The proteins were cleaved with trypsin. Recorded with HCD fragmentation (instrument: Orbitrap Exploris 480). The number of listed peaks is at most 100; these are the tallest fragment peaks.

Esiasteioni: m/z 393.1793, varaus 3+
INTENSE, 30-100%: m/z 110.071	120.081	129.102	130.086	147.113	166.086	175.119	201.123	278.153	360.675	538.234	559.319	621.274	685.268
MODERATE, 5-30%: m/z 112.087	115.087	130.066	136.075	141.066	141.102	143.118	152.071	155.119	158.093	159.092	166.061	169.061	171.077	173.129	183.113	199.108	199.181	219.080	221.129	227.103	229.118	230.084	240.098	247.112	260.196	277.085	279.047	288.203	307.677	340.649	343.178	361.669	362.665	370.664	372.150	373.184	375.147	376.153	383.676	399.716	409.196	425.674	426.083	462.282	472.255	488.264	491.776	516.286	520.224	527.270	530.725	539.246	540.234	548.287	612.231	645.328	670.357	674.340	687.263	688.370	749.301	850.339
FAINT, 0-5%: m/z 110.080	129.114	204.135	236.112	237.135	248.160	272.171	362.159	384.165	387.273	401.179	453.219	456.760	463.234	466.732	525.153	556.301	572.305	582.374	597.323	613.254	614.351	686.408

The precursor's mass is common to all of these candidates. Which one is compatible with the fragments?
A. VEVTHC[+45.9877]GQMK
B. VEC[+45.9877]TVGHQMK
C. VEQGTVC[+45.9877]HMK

A (VEVTHC[+45.9877]GQMK).

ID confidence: 0.99
Peaks accounted for:
110.071	H immonium
129.102	y1-H2O
130.086	y1-NH3
147.113	y1
201.123	a2
229.118	b2
278.153	y2
375.147	y6++
425.674	y7++
463.234	y4
530.725	y9-H2O++
548.287	b5-H2O
612.231	y5
749.301	y6
850.339	y7